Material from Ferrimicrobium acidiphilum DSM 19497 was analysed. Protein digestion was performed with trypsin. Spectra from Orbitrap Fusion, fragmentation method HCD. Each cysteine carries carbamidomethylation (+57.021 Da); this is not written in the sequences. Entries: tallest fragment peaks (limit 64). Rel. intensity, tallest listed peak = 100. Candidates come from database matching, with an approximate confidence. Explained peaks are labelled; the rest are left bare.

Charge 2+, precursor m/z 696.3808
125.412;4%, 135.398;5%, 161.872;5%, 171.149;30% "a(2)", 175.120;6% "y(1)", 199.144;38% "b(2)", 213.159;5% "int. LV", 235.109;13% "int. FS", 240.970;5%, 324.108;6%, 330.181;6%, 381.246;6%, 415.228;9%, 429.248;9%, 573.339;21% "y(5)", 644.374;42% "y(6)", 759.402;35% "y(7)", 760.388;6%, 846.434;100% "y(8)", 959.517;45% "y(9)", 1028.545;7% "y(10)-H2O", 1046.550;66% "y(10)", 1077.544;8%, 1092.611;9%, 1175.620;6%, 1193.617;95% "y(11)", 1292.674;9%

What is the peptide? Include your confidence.
#1 VVFSLSDAGLVER (0.99)

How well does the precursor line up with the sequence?
The calculated m/z is 696.3801, so the error is +1.0 ppm.